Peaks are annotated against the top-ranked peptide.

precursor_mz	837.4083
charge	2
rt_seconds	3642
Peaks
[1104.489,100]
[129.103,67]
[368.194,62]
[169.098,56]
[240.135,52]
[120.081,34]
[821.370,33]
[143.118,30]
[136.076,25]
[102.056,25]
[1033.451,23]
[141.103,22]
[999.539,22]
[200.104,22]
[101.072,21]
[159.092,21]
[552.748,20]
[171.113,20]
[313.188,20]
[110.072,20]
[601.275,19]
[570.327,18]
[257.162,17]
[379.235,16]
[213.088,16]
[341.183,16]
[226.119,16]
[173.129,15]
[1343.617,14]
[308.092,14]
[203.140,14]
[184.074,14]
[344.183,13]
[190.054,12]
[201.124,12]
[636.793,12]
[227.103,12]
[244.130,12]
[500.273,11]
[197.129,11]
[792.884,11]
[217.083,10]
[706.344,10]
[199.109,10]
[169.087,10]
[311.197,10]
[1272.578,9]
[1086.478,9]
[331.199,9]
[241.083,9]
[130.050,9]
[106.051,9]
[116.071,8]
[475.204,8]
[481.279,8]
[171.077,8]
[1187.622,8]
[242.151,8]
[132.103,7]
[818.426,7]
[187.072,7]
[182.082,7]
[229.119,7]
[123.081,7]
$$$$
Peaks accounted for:
- 101.07: immonium Q
- 203.14: y2+
- 240.14: int. APA
- 313.19: y3-H2O+
- 331.20: y3+
- 368.19: int. PAAQ
- 379.24: b4+
- 481.28: int. PAAQL
- 570.33: y6+
- 706.34: b7+
- 821.37: b8+
- 1033.45: b10+
- 1086.48: b11-H2O+
- 1104.49: b11+
- 1272.58: b13+
- 1343.62: b14+
Shortlist: {"PPLAPDDDPDAPAAQLA": 0.99}
Theoretical neutral mass: 1672.7944 Da | Precursor error: +4.5 ppm | Explained intensity: 35% | Source protein: ProSAAS (Pcsk1n, Q9QXV0) | Protein positions: 121-137 | Organism: Mus musculus | Precursor neutral mass: 1672.802 Da

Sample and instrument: The biological material was derived from Mus musculus. Sample conditions: material: brain; strain: C57BL/KS; genotype: Lepr db/+; health: lean control; time: age 15 weeks. Data were acquired on peptides that had not been treated with a protease. Dissociation method: HCD.